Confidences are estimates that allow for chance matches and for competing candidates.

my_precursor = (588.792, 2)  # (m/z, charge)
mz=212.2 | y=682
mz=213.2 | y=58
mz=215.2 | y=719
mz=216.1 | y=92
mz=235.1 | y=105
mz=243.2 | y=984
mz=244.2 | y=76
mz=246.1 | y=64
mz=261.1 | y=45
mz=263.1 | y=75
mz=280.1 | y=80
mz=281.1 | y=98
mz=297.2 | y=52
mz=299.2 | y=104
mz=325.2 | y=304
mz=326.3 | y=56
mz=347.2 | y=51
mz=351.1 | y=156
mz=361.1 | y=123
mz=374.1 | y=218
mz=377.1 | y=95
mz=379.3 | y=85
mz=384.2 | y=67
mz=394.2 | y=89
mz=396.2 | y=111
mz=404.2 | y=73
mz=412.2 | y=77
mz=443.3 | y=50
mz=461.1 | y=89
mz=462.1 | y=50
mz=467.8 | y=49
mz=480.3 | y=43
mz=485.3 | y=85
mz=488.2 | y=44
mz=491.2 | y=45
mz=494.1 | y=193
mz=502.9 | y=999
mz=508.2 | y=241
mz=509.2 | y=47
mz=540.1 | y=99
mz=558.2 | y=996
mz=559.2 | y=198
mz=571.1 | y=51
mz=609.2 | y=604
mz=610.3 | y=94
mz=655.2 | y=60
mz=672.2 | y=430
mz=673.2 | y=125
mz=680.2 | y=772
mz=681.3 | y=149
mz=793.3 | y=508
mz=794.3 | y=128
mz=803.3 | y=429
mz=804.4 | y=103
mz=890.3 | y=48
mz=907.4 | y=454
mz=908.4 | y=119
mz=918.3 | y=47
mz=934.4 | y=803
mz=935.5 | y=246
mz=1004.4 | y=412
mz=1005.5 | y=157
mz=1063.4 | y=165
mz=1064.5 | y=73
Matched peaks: 347.2 = y3 | 404.2 = y4 | 461.1 = y5 | 558.2 = y6 | 672.2 = y7 | 803.3 = y8 | 934.4 = y9 | 467.8 = y9++ | 1063.4 = y10 | 243.2 = b2 | 374.1 = b3 | 443.3 = y5-H2O | 655.2 = y7-NH3 | 488.2 = b4-NH3 | 215.2 = a2 | 559.2 = y6 isotope | 673.2 = y7 isotope | 804.4 = y8 isotope | 935.5 = y9 isotope | 1064.5 = y10 isotope
Interpretation: LEMMNPGGSIK, 0.99
Mods: none
Elemental formula: C49H85N13O16S2
Calculated monoisotopic mass: 1175.5679 Da
Matched intensity: 42%
Bond coverage: 8 of 10
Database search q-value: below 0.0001
Precursor neutral mass: 1175.569 Da

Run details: The sample was taken from Bacillus subtilis subsp. subtilis NCIB 3610 = ATCC 6051 = DSM 10. Recorded for this sample: strain: NCIB 3610; material: pellicle biofilm cells; time: 28 h. Proteolysis: trypsin. Precursors were fragmented using HCD. Fragment m/z values are accurate only to about 0.5.